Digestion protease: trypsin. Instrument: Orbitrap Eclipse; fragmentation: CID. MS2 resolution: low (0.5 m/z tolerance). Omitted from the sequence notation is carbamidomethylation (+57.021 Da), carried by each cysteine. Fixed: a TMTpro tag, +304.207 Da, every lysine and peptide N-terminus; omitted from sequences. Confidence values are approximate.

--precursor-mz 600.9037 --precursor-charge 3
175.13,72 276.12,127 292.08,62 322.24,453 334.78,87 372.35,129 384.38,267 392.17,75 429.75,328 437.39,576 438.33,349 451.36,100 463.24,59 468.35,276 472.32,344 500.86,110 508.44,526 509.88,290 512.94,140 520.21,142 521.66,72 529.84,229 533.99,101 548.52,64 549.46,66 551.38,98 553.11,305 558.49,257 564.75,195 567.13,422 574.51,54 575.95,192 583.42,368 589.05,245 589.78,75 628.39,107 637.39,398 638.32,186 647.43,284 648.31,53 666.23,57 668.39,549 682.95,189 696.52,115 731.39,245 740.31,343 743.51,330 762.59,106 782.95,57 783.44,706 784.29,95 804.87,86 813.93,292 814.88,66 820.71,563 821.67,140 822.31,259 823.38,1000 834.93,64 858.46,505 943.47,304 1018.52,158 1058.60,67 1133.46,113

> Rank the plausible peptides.
YDCDCDCADFR [99%]

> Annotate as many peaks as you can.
[(175.13, "y1"), (322.24, "y2"), (437.39, "y3"), (508.44, "y4"), (668.39, "y5"), (334.78, "y5^2"), (783.44, "y6"), (392.17, "y6^2"), (943.47, "y7"), (472.32, "y7^2"), (1058.60, "y8"), (529.84, "y8^2"), (468.35, "b1"), (583.42, "b2"), (743.51, "b3"), (372.35, "b3^2"), (858.46, "b4"), (1018.52, "b5"), (509.88, "b5^2"), (1133.46, "b6"), (567.13, "b6^2"), (647.43, "b7^2"), (682.95, "b8^2"), (740.31, "b9^2"), (813.93, "b10^2"), (463.24, "y7-18^2"), (500.86, "b5-18^2"), (558.49, "b6-18^2"), (731.39, "b9-18^2"), (804.87, "b10-18^2"), (784.29, "y6 13C")]

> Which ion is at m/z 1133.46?
m/z 1133.46 is identified as b6, representing the first 6 residues (YDCDCD), charge 1+.

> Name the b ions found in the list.
b1, b2, b3, b4, b5, b6, b7, b8, b9 and b10.

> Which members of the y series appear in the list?
y1, y2, y3, y4, y5, y6, y7 and y8.